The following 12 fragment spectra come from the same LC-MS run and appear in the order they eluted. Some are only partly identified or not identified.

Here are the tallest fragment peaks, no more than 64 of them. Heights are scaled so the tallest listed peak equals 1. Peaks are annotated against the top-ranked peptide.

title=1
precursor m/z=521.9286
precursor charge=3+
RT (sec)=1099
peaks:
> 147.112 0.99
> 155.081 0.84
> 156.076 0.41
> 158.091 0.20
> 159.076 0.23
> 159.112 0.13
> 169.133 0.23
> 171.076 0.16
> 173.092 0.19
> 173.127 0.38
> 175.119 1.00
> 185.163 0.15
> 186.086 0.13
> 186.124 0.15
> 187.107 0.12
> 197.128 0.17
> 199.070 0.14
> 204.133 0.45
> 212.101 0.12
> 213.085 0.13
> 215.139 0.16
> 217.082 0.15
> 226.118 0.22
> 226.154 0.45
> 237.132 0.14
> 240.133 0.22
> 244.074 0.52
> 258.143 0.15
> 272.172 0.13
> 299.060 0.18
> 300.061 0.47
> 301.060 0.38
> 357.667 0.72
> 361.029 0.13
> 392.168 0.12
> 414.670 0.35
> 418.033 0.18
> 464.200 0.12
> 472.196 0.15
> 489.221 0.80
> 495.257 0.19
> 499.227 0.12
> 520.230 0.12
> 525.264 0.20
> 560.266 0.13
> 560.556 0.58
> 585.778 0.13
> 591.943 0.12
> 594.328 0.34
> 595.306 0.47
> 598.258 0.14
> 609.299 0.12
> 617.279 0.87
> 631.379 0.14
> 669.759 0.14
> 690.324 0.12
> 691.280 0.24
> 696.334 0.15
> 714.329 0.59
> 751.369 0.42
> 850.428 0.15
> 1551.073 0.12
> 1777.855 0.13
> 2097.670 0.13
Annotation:
- 158.091: y1-NH3
- 175.119: y1
- 226.118: int(PGA)
- 357.667: y7++
- 392.168: y3
- 472.196: y4-NH3
- 489.221: y4
- 495.257: int(PKPGD)
- 617.279: y6
- 714.329: y7
- 751.369: b8
- 850.428: b9
First choice: AANPKPGDVPGAPGC[Carbamidomethyl]R
ID confidence: 0.90
Protein match: Uncharacterized protein (PHATRDRAFT_54979, B7G965); Organism: Phaeodactylum tricornutum

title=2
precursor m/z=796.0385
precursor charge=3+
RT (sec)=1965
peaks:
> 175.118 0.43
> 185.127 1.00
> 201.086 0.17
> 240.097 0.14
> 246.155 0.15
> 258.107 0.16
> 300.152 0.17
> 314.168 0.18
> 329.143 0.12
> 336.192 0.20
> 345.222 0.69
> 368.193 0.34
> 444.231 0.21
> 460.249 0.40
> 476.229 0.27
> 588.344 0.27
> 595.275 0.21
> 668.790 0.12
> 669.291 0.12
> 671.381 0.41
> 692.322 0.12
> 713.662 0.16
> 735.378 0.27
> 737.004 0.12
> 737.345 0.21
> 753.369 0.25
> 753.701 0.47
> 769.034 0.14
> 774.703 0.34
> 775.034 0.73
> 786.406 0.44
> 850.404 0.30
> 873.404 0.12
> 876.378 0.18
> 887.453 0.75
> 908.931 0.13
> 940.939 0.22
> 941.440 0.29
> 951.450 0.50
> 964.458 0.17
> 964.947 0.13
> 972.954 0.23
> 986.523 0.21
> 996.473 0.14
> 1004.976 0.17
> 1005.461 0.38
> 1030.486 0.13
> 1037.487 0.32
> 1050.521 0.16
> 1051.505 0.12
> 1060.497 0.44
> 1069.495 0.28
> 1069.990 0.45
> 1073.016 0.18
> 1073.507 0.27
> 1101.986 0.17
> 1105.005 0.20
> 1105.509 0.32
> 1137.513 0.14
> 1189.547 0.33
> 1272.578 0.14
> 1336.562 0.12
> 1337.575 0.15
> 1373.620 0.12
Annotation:
- 175.118: y1
- 185.127: b2
- 246.155: y2
- 314.168: b3
- 329.143: int(AEQ)
- 336.192: y6-CH4SO++
- 345.222: y3
- 368.193: y6++
- 444.231: y8-CH4SO++
- 460.249: y4
- 476.229: y8++
- 588.344: y5
- 595.275: b10++
- 668.790: b11++
- 669.291: b11++ isotope
- 671.381: y6-CH4SO
- 735.378: y6
- 774.703: prec-CH4SO+++
- 775.034: prec-CH4SO+++ isotope
- 786.406: y7-CH4SO
- 850.404: y7
- 887.453: y8-CH4SO
- 951.450: y8
- 986.523: y9-CH4SO
- 1050.521: y9
- 1060.497: b9
- 1189.547: b10
- 1272.578: b11-CH4SO
- 1336.562: b11
- 1337.575: b11 isotope
First choice: LAEQAERFDEM[Oxidation]VTDM[Oxidation]KDVAR
ID confidence: 0.99
Protein match: 14-3-3 domain-containing protein (PTTT1_LOCUS22223, A0A8J9X2B9); Organism: Phaeodactylum tricornutum

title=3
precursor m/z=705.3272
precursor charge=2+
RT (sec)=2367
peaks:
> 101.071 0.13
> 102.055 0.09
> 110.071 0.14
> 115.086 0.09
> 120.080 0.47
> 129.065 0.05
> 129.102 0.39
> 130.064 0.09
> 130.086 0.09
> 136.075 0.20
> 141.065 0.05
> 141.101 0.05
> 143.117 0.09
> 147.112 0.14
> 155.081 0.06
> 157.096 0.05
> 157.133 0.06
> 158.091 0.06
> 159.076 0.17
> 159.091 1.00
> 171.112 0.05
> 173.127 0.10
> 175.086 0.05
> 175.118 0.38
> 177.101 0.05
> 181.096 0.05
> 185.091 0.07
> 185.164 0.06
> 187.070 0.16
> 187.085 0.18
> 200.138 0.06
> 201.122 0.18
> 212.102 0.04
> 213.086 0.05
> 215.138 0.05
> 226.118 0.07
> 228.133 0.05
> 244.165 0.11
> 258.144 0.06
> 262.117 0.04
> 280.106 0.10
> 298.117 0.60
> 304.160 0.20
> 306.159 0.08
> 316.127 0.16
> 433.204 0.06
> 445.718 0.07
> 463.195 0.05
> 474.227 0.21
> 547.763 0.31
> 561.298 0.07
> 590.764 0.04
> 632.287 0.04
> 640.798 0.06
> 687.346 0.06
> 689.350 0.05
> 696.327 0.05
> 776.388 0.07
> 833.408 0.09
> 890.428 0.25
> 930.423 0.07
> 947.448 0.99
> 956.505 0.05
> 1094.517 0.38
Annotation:
- 101.071: imm Q
- 102.055: a1
- 120.080: imm F
- 158.091: y1-NH3
- 159.091: imm W
- 175.118: y1
- 258.144: int(KE)
- 262.117: int(FGG)
- 298.117: b2-H2O
- 304.160: y2
- 316.127: b2
- 433.204: y3
- 445.718: y8++
- 463.195: b3
- 474.227: y9++
- 547.763: y10++
- 561.298: y4
- 632.287: y11-NH3++
- 640.798: y11++
- 689.350: y5
- 776.388: y6
- 833.408: y7
- 890.428: y8
- 930.423: y9-NH3
- 947.448: y9
- 1094.517: y10
First choice: [Acetyl]-SWFGGGSQKEER
ID confidence: 0.99
Protein match: Mitochondrial import inner membrane translocase subunit (PTTT1_LOCUS31298, A0A8J9TFU7); Organism: Phaeodactylum tricornutum

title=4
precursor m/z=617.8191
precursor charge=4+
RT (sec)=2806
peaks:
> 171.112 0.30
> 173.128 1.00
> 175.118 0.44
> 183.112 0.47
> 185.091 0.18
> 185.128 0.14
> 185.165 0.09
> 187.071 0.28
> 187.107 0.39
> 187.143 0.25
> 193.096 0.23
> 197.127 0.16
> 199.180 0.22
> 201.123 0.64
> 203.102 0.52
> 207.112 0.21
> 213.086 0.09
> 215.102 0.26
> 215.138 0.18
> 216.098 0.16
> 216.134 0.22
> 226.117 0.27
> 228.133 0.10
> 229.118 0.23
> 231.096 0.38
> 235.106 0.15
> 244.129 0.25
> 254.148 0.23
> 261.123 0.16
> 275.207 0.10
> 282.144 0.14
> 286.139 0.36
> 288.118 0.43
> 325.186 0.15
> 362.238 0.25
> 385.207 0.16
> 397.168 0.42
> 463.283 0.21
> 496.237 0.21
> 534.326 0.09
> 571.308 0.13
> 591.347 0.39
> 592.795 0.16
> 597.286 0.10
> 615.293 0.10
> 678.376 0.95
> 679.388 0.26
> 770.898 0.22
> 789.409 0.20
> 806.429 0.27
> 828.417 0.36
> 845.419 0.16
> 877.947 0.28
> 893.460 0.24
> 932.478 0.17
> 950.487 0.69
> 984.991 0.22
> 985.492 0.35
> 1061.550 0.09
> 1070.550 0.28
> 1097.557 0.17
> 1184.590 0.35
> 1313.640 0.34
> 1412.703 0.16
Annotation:
- 171.112: int(GL)
- 173.128: a2
- 183.112: b2-H2O
- 187.071: int(EG)
- 187.107: int(DV-CO)
- 201.123: b2
- 203.102: int(TE-CO)
- 207.112: int(SF-CO)
- 213.086: int(TE-H2O)
- 215.102: int(DV)
- 216.098: int(SQ)
- 216.134: int(SK)
- 229.118: int(LD)
- 231.096: int(TE)
- 235.106: int(SF)
- 244.129: int(DK)
- 275.207: y2
- 286.139: int(GLD)
- 288.118: int(TEG)
- 362.238: y3
- 385.207: int(GLDV)
- 463.283: y4
- 534.326: y5
- 591.347: y6
- 592.795: y12++
- 597.286: b6-H2O
- 615.293: b6
- 678.376: y7
- 770.898: y15++
- 789.409: y8-NH3
- 806.429: y8
- 828.417: y16++
- 877.947: y17++
- 893.460: y9
- 932.478: y10-H2O
- 950.487: y10
- 984.991: y19++
- 985.492: y19++ isotope
- 1061.550: y21-NH3++
- 1097.557: y11
- 1184.590: y12
- 1313.640: y13
- 1412.703: y14
First choice: VTEGLDVVDKVESFGSQSGATSKK
ID confidence: 0.99
Protein match: Peptidyl-prolyl cis-trans isomerase (PHATRDRAFT_34933, B7FX39); Organism: Phaeodactylum tricornutum

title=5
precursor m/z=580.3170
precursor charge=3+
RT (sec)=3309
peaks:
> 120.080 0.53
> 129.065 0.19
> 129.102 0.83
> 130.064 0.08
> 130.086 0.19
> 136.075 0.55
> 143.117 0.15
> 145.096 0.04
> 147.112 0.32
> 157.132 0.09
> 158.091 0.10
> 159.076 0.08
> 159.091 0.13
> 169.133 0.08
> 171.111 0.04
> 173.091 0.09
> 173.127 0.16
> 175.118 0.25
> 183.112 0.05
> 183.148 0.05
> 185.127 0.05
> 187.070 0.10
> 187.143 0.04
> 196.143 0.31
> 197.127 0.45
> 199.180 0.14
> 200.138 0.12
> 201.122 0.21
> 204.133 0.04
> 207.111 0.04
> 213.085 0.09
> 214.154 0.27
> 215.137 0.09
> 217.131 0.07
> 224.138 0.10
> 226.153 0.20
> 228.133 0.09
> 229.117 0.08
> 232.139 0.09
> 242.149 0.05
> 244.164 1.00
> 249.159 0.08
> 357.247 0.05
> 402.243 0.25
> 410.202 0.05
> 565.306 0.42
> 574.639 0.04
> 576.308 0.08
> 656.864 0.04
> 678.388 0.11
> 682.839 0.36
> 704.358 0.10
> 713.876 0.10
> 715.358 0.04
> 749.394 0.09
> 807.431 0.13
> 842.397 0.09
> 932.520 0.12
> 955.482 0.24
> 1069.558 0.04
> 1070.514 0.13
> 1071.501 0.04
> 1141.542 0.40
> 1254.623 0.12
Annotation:
- 129.102: y1-H2O
- 130.086: y1-NH3
- 147.112: y1
- 214.154: a2
- 224.138: b2-H2O
- 226.153: y2-H2O
- 242.149: b2
- 244.164: y2
- 357.247: y3
- 410.202: b4-H2O
- 574.639: prec-NH3+++
- 682.839: b12-H2O++
- 713.876: y12++
- 715.358: y6
- 749.394: y13++
First choice: QIADLDRVLNEDIPK
ID confidence: 0.90
Protein match: Calmodulin (PHATRDRAFT_30394, B7GAU1); Organism: Phaeodactylum tricornutum

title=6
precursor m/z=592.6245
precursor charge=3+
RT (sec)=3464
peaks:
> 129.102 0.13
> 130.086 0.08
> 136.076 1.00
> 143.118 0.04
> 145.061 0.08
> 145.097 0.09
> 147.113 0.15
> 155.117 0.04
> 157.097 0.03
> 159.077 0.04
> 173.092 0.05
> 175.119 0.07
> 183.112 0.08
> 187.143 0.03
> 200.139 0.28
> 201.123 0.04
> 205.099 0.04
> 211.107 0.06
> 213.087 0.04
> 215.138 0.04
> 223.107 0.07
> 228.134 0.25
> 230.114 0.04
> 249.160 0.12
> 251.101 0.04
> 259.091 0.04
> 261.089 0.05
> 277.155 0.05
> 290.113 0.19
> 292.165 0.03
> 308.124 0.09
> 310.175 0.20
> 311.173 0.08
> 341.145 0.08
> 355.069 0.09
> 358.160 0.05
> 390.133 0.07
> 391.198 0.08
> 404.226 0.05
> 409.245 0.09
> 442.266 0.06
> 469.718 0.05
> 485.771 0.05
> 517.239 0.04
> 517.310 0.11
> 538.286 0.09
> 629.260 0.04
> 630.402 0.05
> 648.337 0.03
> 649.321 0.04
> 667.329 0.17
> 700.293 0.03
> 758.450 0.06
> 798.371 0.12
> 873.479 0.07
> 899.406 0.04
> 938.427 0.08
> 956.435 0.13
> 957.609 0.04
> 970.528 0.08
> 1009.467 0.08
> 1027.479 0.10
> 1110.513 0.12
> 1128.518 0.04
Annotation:
- 129.102: y1-H2O
- 130.086: y1-NH3
- 136.076: imm Y
- 145.061: b2
- 145.097: int(TA-CO)
- 147.113: y1
- 159.077: int(GT)
- 173.092: int(TA)
- 187.143: int(IT-CO)
- 200.139: int(LN-CO)
- 215.138: int(IT)
- 223.107: int(SY-CO)
- 228.134: int(LN)
- 230.114: int(TAG)
- 249.160: int(YL-CO)
- 251.101: int(SY)
- 259.091: int(EE)
- 261.089: int(ME)
- 277.155: int(YL)
- 290.113: b3-H2O
- 292.165: y2-H2O
- 308.124: b3
- 310.175: y2
- 358.160: int(EEV)
- 390.133: int(MEE)
- 391.198: int(YLN)
- 409.245: y3
- 442.266: int(LNIT)
- 469.718: y8-H2O++
- 517.239: b5-H2O
- 538.286: y4
- 648.337: b6
- 649.321: y5-H2O
- 667.329: y5
- 798.371: y6
- 899.406: y7
- 938.427: y8-H2O
- 956.435: y8
- 1009.467: y9-H2O
- 1027.479: y9
- 1110.513: y10-H2O
- 1128.518: y10
First choice: GSYLNITAGTMEEVYK
ID confidence: 0.99
Protein match: Ribulose bisphosphate carboxylase large chain (rbcL, Q9TK52); Organism: Phaeodactylum tricornutum

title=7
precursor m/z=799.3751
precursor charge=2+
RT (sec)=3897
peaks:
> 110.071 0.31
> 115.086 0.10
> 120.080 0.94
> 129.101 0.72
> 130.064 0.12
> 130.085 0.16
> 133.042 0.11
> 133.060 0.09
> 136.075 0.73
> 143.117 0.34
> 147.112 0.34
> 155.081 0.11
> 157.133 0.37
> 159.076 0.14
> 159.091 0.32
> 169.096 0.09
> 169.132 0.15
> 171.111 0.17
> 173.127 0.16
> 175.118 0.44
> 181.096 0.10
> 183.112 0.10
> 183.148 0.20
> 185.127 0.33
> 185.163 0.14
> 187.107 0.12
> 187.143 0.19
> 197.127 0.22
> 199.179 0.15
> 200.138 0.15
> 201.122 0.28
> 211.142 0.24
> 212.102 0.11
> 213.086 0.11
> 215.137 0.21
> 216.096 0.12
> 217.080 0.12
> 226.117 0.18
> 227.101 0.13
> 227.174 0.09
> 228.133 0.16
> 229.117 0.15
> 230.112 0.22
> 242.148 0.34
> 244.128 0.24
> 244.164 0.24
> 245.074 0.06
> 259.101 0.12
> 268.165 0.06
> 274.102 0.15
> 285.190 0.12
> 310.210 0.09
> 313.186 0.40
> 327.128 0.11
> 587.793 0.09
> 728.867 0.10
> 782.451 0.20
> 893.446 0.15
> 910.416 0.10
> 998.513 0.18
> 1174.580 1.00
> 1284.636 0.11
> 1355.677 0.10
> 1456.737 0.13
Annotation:
- 120.080: imm F
- 133.042: imm C(cam)
- 175.118: y1
- 910.416: y7
First choice: GMVESAIEFADIC[Carbamidomethyl]R
ID confidence: 0.55
Close rivals: something else (0.45)

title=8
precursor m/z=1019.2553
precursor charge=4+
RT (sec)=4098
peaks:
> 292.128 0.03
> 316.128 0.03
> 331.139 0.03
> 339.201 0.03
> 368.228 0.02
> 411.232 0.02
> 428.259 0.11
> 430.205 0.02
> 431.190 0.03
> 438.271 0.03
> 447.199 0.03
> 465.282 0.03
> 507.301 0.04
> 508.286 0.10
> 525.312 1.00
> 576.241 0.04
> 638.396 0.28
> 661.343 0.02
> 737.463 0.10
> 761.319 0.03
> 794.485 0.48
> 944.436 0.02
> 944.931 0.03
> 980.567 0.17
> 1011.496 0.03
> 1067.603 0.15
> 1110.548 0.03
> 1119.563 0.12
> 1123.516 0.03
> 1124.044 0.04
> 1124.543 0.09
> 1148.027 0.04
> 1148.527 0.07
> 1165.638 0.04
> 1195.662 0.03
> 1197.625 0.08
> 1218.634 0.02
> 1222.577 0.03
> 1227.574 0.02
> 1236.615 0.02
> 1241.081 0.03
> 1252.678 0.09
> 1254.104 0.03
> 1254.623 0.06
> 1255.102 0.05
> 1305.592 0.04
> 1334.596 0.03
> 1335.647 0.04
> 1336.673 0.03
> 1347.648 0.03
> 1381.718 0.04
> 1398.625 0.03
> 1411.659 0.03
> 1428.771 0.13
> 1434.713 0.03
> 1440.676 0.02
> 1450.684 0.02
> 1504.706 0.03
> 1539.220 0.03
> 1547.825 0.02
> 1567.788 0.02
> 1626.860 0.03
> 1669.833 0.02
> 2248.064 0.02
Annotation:
- 316.128: int(WE)
- 331.139: int(SWG)
- 339.201: int(GPLA)
- 411.232: y4-NH3
- 428.259: y4
- 430.205: int(SWGV)
- 447.199: int(PYW)
- 508.286: y5-NH3
- 525.312: y5
- 576.241: int(PYWE)
- 638.396: y6
- 737.463: y7
- 761.319: int(PYWEGQ)
- 794.485: y8
- 980.567: y9
- 1067.603: y10
- 1124.044: b21++
- 1124.543: b21++ isotope
- 1195.662: y11
- 1236.615: b12
- 1252.678: y12
- 1254.104: b23++
- 1255.102: y22-H2O++
- 1381.718: y13
- 1411.659: b25++
- 1539.220: b28-NH3++
- 1547.825: b15
- 1567.788: y14
First choice: IVGPLATGETC[Carbamidomethyl]HVVIDHEGNFPYWEGQSWGVIPPGVR
ID confidence: 0.90

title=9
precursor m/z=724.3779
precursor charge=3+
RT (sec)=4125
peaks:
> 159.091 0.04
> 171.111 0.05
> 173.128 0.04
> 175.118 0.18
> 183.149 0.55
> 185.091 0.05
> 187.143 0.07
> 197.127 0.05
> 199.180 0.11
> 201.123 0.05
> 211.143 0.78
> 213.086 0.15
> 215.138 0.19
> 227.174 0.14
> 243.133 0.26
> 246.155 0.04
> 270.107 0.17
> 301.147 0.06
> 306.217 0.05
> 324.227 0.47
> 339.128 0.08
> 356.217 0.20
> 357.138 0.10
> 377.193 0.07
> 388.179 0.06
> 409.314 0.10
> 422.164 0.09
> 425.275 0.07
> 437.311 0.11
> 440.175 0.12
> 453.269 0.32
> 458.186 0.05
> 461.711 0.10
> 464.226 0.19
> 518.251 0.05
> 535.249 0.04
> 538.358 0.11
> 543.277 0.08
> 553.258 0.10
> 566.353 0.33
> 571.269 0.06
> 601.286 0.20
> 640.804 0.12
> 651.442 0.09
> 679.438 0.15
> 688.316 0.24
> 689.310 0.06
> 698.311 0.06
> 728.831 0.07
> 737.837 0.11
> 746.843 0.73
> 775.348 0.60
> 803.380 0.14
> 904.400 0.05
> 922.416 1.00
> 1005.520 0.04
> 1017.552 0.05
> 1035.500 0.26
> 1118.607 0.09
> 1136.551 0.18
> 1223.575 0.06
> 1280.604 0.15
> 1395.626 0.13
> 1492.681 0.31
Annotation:
- 175.118: y1
- 183.149: a2
- 185.091: int(PD-CO)
- 187.143: int(TI-CO)
- 197.127: int(TI-H2O)
- 199.180: int(LL-CO)
- 211.143: b2
- 213.086: int(PD)
- 215.138: int(TI)
- 227.174: int(LL)
- 243.133: int(LE)
- 246.155: y2
- 270.107: int(PDG)
- 301.147: y5++
- 306.217: b3-H2O
- 324.227: b3
- 356.217: int(LLE)
- 357.138: int(PDGS)
- 377.193: y3
- 388.179: y7++
- 409.314: a4
- 437.311: b4
- 453.269: int(PLLE)
- 458.186: int(PDGST)
- 461.711: y8++
- 464.226: y4
- 518.251: y9++
- 538.358: a5
- 566.353: b5
- 571.269: int(PDGSTI)
- 601.286: y5
- 640.804: y12++
- 651.442: a6
- 679.438: b6
- 688.316: y6
- 689.310: y13-H2O++
- 698.311: y13++
- 737.837: y14-H2O++
- 746.843: y14++
- 775.348: y7
- 803.380: y15++
- 904.400: y8-H2O
- 922.416: y8
- 1017.552: b10-H2O
- 1035.500: y9
- 1118.607: b11-H2O
- 1136.551: y10
- 1223.575: y11
- 1280.604: y12
- 1395.626: y13
- 1492.681: y14
First choice: LPLLELPDGSTIFSSHSMAR
ID confidence: 0.99
Protein match: GST N-terminal domain-containing protein (PTTT1_LOCUS47214, A0A8J9SF79); Organism: Phaeodactylum tricornutum

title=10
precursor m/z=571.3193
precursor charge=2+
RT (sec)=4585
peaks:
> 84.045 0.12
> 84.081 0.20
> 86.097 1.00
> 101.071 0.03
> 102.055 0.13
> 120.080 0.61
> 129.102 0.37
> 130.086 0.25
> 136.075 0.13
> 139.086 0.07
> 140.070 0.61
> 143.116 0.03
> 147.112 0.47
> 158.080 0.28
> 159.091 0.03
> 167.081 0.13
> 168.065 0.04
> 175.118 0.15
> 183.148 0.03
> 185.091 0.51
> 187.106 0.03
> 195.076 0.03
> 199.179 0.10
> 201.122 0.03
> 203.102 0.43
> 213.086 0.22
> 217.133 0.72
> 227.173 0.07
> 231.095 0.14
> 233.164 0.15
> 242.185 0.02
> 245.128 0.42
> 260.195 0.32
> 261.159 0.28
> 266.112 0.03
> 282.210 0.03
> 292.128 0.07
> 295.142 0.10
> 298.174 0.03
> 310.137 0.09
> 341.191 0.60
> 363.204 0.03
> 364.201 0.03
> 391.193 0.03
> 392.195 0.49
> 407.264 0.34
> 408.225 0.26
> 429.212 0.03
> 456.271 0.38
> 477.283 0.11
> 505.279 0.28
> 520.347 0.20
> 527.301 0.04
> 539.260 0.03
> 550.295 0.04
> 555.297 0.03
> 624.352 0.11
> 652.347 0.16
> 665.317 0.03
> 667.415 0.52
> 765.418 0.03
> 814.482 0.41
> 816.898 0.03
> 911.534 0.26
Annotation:
- 84.045: imm E-H2O
- 84.081: imm K-NH3
- 86.097: imm L/I
- 102.055: a1
- 120.080: imm F
- 129.102: y1-H2O
- 130.086: y1-NH3
- 147.112: y1
- 203.102: a2
- 213.086: b2-H2O
- 217.133: int(PF-CO)
- 231.095: b2
- 233.164: int(FL-CO)
- 242.185: y2-H2O
- 245.128: int(PF)
- 260.195: y2
- 261.159: int(FL)
- 295.142: int(FF)
- 310.137: b3-H2O
- 392.195: int(PFF)
- 407.264: y3
- 408.225: int(FFL)
- 456.271: y7++
- 505.279: int(PFFL)
- 520.347: y4
- 555.297: int(FFLF)
- 652.347: int(PFFLF)
- 667.415: y5
- 814.482: y6
- 911.534: y7
First choice: ETPFFLFLK
ID confidence: 0.99
Protein match: Uncharacterized protein (PTTT1_LOCUS4345, A0A8J9RZS0); Organism: Phaeodactylum tricornutum

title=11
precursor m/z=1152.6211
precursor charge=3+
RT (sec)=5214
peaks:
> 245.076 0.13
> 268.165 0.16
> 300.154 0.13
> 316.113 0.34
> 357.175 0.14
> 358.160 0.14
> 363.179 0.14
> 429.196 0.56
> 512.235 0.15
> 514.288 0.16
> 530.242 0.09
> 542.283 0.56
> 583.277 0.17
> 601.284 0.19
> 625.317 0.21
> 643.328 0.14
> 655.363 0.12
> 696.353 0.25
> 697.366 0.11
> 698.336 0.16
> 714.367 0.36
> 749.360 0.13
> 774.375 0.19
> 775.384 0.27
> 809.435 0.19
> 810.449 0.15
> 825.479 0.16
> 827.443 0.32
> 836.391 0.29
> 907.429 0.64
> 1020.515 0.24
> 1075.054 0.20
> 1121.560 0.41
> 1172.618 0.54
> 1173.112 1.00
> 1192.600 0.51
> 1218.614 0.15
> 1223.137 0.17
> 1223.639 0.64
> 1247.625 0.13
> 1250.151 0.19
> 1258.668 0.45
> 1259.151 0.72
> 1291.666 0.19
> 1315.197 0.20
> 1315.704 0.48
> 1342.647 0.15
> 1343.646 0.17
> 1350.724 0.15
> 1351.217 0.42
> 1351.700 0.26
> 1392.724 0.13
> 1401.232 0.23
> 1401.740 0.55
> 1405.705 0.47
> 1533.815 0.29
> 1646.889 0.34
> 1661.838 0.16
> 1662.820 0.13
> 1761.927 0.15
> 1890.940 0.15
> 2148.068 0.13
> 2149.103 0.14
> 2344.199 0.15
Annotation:
- 245.076: int(DE)
- 300.154: int(IAD)
- 316.113: int(ADE)
- 358.160: int(DEI)
- 363.179: y3
- 429.196: int(IADE)
- 514.288: a5
- 542.283: b5
- 655.363: b6
- 749.360: y7
- 809.435: b8-H2O
- 827.443: b8
- 836.391: y8
- 907.429: y9
- 1020.515: y10
- 1121.560: y11
- 1172.618: y23++
- 1173.112: y23++ isotope
- 1192.600: y12
- 1223.137: y24++
- 1250.151: y25-NH3++
- 1258.668: y25++
- 1291.666: y13
- 1315.197: y26++
- 1315.704: y26++ isotope
- 1350.724: y27++
- 1351.217: y27++ isotope
- 1392.724: y28-NH3++
- 1401.232: y28++
- 1401.740: y28++ isotope
- 1405.705: y14
- 1533.815: y15
- 1646.889: y16
- 1761.927: y17
- 1890.940: y18
- 2148.068: y21
- 2344.199: y23
First choice: IIADEITAIATPVSGIEDLKNVATIASGSIEMGR
ID confidence: 0.99
Protein match: Nuclear-encoded-like protein of chloroplast gro (CPN60_2, B7FRS0); Organism: Phaeodactylum tricornutum

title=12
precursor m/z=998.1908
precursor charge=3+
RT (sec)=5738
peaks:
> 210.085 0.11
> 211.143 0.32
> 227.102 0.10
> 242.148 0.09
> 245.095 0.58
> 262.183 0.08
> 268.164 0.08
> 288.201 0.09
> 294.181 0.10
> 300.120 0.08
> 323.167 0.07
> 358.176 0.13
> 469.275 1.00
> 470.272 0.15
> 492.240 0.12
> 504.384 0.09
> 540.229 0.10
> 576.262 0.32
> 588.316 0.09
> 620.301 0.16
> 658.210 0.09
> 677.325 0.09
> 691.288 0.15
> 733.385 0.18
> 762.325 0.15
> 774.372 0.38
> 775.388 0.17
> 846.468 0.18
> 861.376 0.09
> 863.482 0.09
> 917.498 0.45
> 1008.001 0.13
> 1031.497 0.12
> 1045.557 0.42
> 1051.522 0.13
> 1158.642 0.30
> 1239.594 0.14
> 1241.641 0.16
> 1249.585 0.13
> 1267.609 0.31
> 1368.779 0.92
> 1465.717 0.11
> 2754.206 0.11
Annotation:
- 358.176: int(PM[Oxidation]L)
- 492.240: y4
- 540.229: b5
- 620.301: y5
- 733.385: y6
- 846.468: y7
- 863.482: y15++
- 917.498: y8
- 1045.557: y9
- 1051.522: b10
- 1158.642: y10
- 1249.585: b12-H2O
- 1267.609: b12
- 1368.779: y12
First choice: SPEPEPTSLLSEPM[Oxidation]LPLLQALLQTSER
ID confidence: 0.90
Protein match: Importin N-terminal domain-containing protein (PHATRDRAFT_29967, B7G8T5); Organism: Phaeodactylum tricornutum

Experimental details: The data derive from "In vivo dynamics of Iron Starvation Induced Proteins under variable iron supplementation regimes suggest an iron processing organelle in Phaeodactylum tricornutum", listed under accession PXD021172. The sample was obtained from Phaeodactylum tricornutum. Conditions of this sample: material: cells. The digestion used trypsin. Tandem mass spectra were obtained on Q Exactive Plus.